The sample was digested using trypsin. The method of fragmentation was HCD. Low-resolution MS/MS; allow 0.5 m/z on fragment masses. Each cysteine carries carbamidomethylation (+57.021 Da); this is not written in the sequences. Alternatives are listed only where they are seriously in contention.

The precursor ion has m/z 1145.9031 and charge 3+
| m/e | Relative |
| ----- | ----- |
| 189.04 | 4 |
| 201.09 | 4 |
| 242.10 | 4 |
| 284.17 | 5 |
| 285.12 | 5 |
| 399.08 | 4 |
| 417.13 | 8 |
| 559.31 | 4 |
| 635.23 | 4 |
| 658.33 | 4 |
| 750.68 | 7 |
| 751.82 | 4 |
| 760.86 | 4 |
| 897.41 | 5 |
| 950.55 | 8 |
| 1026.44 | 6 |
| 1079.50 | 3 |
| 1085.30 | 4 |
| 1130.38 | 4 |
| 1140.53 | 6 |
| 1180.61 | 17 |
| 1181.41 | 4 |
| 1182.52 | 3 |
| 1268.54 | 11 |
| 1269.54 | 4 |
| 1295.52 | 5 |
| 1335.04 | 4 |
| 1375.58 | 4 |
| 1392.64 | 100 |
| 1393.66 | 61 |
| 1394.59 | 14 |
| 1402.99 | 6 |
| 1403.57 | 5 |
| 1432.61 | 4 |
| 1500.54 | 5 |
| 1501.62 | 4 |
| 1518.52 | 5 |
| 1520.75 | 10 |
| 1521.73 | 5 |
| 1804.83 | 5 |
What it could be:
- TSIDLTHEENQYSIGNLKPDTEYEVALISR (99%)
Modifications: none | Monoisotopic mass: 3434.6842 Da | Precursor error: +1.0 ppm | Explained intensity: 79% | Bond coverage: 15 of 29 | Observed mass: 3434.687 Da | Residues whose order the peaks leave open: T1-S2, I3-D4, L5-E8, Y12-S13, G15-L17, E22-E24, A26-R30
Assigned peaks: b2+ (189.04) | b3-H2O+ (284.17) | b3-NH3+ (285.12) | b4-H2O+ (399.08) | b4+ (417.13) | y5+ (559.31) | y6+ (658.33) | y13++ (760.86) | b8+ (897.41) | b9+ (1026.44) | y9+ (1079.50) | b10+ (1140.53) | y10+ (1180.61) | y10+ iso1 (1181.41) | b11+ (1268.54) | b11+ iso1 (1269.54) | y11+ (1295.52) | y12-NH3+ (1375.58) | y12+ (1392.64) | y12+ iso1 (1393.66) | b13-H2O+ (1500.54) | b13+ (1518.52) | y13+ (1520.75) | y13+ iso1 (1521.73) | y16+ (1804.83)